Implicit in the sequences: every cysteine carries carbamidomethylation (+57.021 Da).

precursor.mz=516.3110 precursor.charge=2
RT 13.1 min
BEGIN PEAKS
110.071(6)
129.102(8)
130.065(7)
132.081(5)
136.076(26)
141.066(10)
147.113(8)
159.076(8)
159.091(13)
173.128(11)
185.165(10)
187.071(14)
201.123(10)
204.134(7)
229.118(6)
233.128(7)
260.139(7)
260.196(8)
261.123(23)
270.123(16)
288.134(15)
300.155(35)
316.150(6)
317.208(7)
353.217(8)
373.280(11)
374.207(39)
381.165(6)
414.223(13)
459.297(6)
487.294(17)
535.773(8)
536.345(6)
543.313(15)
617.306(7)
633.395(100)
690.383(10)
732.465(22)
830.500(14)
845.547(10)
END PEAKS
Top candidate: ADLVPYLLK, confident
Theoretical neutral mass: 1030.6063 Da
Cleavages seen: 7 of 8
Observed mass: 1030.607 Da
Order not fixed by the main ion series: A1-D2
Peak identities: 129.102 y1-H2O; 136.076 imm. Y; 147.113 y1; 159.076 a2; 187.071 b2; 201.123 int. DL-CO; 229.118 int. DL; 233.128 int. PY-CO; 260.196 y2; 261.123 int. PY; 300.155 b3; 373.280 y3; 374.207 int. PYL; 487.294 int. PYLL; 536.345 y4; 633.395 y5; 732.465 y6; 845.547 y7

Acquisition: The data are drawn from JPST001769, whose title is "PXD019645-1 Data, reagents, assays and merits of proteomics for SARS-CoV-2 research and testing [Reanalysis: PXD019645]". Enzyme used for proteolysis: trypsin. The mass spectrometer used for acquisition was Orbitrap Fusion Lumos.